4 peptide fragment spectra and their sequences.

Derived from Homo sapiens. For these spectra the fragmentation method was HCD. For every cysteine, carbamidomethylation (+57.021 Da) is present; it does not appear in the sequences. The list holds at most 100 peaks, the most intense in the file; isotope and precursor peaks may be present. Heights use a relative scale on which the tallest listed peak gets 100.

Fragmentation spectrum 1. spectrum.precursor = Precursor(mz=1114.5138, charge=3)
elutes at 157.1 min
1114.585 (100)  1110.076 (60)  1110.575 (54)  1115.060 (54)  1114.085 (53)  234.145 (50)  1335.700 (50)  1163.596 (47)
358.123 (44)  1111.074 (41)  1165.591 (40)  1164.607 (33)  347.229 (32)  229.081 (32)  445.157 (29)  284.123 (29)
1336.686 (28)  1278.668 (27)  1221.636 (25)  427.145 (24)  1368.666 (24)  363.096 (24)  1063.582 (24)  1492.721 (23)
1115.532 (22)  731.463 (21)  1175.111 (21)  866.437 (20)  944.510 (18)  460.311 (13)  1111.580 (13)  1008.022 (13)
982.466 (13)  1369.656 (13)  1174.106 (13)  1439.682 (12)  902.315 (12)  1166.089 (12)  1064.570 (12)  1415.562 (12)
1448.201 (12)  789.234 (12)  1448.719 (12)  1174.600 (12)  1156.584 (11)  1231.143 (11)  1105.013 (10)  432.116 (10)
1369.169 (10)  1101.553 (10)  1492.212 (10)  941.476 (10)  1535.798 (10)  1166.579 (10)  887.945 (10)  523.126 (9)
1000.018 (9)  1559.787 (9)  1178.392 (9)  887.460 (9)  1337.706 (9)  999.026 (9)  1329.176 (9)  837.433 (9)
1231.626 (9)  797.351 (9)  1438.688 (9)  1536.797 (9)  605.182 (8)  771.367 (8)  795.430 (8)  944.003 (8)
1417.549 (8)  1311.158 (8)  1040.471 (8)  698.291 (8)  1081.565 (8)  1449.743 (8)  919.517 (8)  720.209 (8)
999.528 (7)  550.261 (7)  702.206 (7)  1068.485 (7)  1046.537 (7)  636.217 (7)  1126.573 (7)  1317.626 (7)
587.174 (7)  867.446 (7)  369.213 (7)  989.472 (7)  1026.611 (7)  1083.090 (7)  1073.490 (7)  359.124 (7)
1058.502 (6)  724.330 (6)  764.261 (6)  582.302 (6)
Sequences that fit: {"(carb)-CENCDCLQGFQLTHSLGGGTGSGMGTLLISK": "probable, 90%"}
Calculated mass: 3340.4945 Da
Bond coverage: 15 of 30
Interpreted peaks: y2 234.15, y3 347.23, y4 460.31, y7 731.46, y11 1063.58, y14 1278.67, y15 1335.70, y17 1535.80, y19++ 887.46, y20++ 944.00, y21++ 1008.02, y22++ 1081.57, y23++ 1110.08, y24++ 1174.11, y28++ 1448.20, y21-H2O++ 999.03, y23-NH3++ 1101.55, y24-NH3++ 1165.59, y28-NH3++ 1439.68, y20++ iso1 944.51, y21-H2O++ iso1 999.53, y23++ iso1 1110.58, y23++ iso2 1111.07, y23++ iso3 1111.58, y24-NH3++ iso1 1166.09, y24++ iso1 1174.60, y24++ iso2 1175.11, y17 iso1 1536.80

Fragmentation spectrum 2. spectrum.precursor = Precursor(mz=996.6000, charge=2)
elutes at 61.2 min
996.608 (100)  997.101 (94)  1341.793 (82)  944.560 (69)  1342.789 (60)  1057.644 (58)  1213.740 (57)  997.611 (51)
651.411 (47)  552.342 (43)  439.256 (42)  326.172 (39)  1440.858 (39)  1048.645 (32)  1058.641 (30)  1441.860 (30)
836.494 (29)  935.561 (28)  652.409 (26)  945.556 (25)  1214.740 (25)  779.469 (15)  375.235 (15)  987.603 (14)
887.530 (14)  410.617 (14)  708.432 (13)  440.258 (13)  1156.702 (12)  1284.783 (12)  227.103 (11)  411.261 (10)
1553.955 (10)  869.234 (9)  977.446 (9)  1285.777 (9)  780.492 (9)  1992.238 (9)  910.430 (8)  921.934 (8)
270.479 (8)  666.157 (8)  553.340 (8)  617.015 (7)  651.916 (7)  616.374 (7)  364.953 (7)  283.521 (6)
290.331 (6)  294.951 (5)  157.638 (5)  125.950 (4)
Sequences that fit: {"PEVIIVGAGVLGSALAAVLSR": "confident, 99%"}
Calculated mass: 1991.1779 Da
Bond coverage: 13 of 20
Interpreted peaks: y3 375.24, y6 616.37, y9 887.53, y10 944.56, y11 1057.64, y12 1156.70, y13 1213.74, y14 1284.78, y15 1341.79, y16 1440.86, y17 1553.96, b2 227.10, b3 326.17, b4 439.26, b5 552.34, b6 651.41, b7 708.43, b8 779.47, b9 836.49, b10 935.56, b11 1048.65, a4 411.26, precursor-H2O++ 987.60, precursor++ 996.61, b4 iso1 440.26, b6 iso1 652.41, y10 iso1 945.56, precursor++ iso1 997.10, precursor++ iso2 997.61, y11 iso1 1058.64, y13 iso1 1214.74, y14 iso1 1285.78, y15 iso1 1342.79, y16 iso1 1441.86

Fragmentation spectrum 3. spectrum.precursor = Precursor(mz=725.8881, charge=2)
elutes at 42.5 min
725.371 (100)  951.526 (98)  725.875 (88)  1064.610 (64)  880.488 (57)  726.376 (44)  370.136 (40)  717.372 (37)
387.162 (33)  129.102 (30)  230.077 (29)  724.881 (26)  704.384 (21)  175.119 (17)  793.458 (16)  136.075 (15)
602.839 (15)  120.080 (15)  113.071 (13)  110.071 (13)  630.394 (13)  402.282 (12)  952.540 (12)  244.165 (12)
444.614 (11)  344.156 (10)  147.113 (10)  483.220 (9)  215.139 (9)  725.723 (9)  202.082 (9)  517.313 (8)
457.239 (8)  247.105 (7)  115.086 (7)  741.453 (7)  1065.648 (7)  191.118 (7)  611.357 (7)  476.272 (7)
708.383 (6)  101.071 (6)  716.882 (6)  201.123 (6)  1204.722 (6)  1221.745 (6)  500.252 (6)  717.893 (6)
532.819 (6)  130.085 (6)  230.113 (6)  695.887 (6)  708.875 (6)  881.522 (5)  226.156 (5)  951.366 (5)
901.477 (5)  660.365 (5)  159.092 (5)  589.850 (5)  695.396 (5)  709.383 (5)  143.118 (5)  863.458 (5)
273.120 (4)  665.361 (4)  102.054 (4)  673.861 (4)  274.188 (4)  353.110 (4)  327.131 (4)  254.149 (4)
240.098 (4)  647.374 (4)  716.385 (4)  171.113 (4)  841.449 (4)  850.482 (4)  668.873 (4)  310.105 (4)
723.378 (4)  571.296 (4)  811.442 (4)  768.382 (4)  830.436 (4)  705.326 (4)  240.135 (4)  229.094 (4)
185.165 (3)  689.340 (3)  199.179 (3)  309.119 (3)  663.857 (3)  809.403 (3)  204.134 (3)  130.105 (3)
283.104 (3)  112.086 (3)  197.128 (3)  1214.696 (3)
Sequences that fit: {"NDR(cit)LASYLDKVR": "confident, 99%"}
Calculated mass: 1449.7576 Da
Bond coverage: 11 of 11
Interpreted peaks: y1 175.12, y2 274.19, y3 402.28, y4 517.31, y5 630.39, y6 793.46, y7 880.49, y8 951.53, y8++ 476.27, y9 1064.61, y9++ 532.82, y10++ 611.36, y11++ 668.87, b2 230.08, b3 387.16, b4 500.25, y7-NH3 863.46, y10-NH3++ 602.84, b3-NH3 370.14, b4-NH3 483.22, a2 202.08, precursor-H2O++ 716.88, precursor-NH3++ 717.37, int(DR(cit)) 273.12, int(DR(cit)LA) 457.24, imm(R-NH3) 112.09, imm(Y) 136.08

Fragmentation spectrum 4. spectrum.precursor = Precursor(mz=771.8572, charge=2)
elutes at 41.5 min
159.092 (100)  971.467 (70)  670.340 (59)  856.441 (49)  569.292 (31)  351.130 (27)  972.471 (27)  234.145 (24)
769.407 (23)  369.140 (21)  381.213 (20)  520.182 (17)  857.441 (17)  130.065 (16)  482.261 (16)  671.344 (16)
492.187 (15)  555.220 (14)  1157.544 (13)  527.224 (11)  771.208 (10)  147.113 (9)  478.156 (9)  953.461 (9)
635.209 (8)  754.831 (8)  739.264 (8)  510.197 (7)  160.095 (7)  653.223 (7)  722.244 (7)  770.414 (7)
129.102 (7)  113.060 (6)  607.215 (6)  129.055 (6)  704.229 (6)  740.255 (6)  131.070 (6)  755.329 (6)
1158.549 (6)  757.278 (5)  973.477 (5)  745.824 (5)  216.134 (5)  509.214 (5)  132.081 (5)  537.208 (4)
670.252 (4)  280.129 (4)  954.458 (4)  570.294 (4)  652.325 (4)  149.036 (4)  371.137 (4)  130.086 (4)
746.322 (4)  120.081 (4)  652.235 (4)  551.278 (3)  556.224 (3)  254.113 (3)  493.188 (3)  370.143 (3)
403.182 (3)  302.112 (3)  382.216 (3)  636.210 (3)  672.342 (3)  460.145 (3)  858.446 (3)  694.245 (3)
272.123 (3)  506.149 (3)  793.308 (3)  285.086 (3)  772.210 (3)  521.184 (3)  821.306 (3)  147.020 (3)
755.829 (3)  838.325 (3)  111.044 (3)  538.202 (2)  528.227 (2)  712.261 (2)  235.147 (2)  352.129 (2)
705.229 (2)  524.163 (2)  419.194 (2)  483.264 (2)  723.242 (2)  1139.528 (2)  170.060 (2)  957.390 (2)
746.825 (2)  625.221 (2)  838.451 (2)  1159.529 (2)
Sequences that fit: {"(carb)-LDNWDSVTSTFSK": "confident, 99%"}
Calculated mass: 1541.6998 Da
Bond coverage: 11 of 12
Interpreted peaks: y1 147.11, y2 234.15, y3 381.21, y4 482.26, y5 569.29, y6 670.34, y7 769.41, y8 856.44, y9 971.47, y10 1157.54, b2 272.12, y1-NH3 130.09, y2-H2O 216.13, y5-H2O 551.28, y6-H2O 652.33, y9-H2O 953.46, y10-H2O 1139.53, b2-H2O 254.11, b3-NH3 369.14, b4-NH3 555.22, b5-NH3 670.25, b6-NH3 757.28, b8-NH3 957.39, a1 129.10, int(WD) 302.11, int(DSVT) 403.18, imm(F) 120.08, imm(W) 159.09, imm(W) iso1 160.10, y2 iso1 235.15, b3-NH3 iso1 370.14, y3 iso1 382.22, y4 iso1 483.26, b4-NH3 iso1 556.22, y5 iso1 570.29, y6 iso1 671.34, y6 iso2 672.34, y7 iso1 770.41, y8 iso1 857.44, y8 iso2 858.45, y9-H2O iso1 954.46, y9 iso1 972.47, y9 iso2 973.48, y10 iso1 1158.55